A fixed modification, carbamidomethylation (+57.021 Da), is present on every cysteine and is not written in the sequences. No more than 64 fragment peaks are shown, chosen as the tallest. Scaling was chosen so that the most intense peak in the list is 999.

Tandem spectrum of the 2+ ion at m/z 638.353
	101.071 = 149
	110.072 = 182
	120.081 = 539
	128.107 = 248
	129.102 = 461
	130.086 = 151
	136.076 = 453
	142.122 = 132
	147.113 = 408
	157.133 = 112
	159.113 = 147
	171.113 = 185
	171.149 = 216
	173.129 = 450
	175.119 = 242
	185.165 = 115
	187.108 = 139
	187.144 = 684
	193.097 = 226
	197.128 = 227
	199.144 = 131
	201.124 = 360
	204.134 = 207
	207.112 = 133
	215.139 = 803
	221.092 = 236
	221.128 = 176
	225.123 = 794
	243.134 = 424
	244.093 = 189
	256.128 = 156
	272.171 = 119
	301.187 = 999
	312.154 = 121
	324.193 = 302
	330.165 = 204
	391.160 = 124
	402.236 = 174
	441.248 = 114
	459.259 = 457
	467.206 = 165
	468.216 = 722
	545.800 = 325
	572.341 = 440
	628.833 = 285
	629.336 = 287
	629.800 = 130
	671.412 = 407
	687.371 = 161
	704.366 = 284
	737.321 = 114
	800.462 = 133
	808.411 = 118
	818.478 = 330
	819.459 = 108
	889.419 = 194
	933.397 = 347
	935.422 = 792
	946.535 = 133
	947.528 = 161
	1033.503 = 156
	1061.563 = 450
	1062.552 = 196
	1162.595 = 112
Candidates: {"LTDQFVIGTPGK": "99%"}
Mods: none; Elemental formula: C58H94N14O18; Theoretical neutral mass: 1274.6871 Da; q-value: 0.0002; Source protein: RNA helicase (WBGene00112279, A0A2A6B8J9); Species: Pristionchus pacificus; Residues the ladder does not order: L1-T2
Assignments: 101.071: immonium Q, 120.081: immonium F, 129.102: y1-H2O, 130.086: y1-NH3, 147.113: y1, 171.113: internal IG, 187.108: y2-NH3, 187.144: a2, 197.128: b2-H2O, 204.134: y2, 215.139: b2, 244.093: internal DQ, 256.128: internal GTP, 301.187: y3, 312.154: b3-H2O, 330.165: b3, 391.160: internal DQF, 402.236: y4, 441.248: y5-H2O, 459.259: y5, 572.341: y6, 671.412: y7, 704.366: b6, 800.462: y8-H2O, 818.478: y8, 946.535: y9, 1061.563: y10

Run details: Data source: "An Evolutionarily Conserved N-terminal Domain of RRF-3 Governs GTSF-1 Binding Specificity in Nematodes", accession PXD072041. Organisms in this study: Caenorhabditis briggsae and Pristionchus pacificus. Sample conditions: material: whole animals (gravid adults); genotype: wild type; treatment: IgG control (rabbit IgG); time: adult; extract: immunoprecipitation. Proteolysis: trypsin. Instrument: Q Exactive Plus, HCD.